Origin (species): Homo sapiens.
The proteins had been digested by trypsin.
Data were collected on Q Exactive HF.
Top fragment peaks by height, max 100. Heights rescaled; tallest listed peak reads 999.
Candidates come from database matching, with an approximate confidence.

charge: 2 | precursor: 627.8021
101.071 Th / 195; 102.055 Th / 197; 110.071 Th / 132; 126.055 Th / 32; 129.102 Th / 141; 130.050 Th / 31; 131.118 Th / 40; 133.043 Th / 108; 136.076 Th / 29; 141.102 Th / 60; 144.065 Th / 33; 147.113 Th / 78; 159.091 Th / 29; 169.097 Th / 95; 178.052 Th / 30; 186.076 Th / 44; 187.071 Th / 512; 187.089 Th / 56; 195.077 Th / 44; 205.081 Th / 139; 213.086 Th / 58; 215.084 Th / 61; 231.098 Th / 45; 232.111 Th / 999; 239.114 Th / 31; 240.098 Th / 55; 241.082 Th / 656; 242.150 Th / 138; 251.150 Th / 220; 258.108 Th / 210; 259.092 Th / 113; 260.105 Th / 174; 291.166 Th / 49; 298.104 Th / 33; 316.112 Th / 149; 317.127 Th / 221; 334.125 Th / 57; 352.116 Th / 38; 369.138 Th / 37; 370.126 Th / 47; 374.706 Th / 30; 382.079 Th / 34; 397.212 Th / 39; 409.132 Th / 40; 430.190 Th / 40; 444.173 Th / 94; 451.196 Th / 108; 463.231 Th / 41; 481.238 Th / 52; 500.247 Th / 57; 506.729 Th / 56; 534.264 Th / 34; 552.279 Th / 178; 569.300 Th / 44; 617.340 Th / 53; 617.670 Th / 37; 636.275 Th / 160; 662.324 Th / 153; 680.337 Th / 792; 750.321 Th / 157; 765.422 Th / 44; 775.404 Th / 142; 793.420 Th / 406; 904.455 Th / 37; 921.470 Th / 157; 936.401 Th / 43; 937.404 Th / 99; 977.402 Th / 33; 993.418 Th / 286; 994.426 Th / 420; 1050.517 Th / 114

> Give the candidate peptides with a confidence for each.
LHTEAQIQEEG
Reliability: 0.99

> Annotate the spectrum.
y2 = 205.081, y3 = 334.125, b2 = 251.150, b4 = 481.238, b5 = 552.279, b6 = 680.337, b7 = 793.420, b7 2+ = 397.212, b8 = 921.470, b9 = 1050.517, y2-H2O = 187.071, y3-H2O = 316.112, y4-H2O = 444.173, b4-H2O = 463.231, b5-H2O = 534.264, b6-H2O = 662.324, b7-H2O = 775.404, b8-NH3 = 904.455, a7 = 765.422, TEAQ internal = 430.190, imm Q = 101.071, imm E = 102.055, imm H = 110.071

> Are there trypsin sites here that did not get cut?
No.

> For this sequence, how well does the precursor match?
+0.7 ppm, based on a calculated m/z of 627.8017.